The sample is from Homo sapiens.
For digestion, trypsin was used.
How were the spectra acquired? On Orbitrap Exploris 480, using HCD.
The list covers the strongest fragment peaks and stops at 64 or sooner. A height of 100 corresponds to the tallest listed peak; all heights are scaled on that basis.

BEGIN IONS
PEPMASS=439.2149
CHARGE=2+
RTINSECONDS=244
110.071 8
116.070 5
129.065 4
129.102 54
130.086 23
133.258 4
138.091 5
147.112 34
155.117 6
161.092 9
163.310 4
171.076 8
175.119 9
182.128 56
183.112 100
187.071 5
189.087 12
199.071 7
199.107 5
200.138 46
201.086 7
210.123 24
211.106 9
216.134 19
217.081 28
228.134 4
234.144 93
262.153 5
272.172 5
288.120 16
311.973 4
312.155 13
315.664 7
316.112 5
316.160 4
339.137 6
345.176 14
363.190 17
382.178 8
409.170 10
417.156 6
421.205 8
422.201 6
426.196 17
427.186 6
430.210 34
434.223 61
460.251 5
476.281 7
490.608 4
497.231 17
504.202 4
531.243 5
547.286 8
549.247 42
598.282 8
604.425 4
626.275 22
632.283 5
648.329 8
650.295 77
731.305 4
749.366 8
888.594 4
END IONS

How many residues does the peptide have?
It has 8 residues.

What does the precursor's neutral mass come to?
The m/z less the proton mass (1.00728), all multiplied by 2, is 876.415 Da.

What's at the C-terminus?
K, lysine.

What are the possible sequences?
QVTDAESK (99%)

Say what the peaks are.
y(1) 147.112, y(2) 234.144, y(3) 363.190, y(4) 434.223, y(5) 549.247, y(6) 650.295, y(7) 749.366, b(2) 228.134, y(1)-H2O 129.102, y(1)-NH3 130.086, y(2)-H2O 216.134, y(3)-H2O 345.176, y(5)-H2O 531.243, y(6)-H2O 632.283, b(2)-H2O 210.123, b(2)-NH3 211.106, b(3)-NH3 312.155, b(4)-H2O 426.196, b(4)-NH3 427.186, b(5)-H2O 497.231, b(6)-H2O 626.275, a(2) 200.138, prec-H2O^2 430.210, int DA 187.071, int TD-CO 189.087, int TD-H2O 199.071, int AE 201.086, int TD 217.081, int TDA 288.120, int DAE 316.112, int TDAE 417.156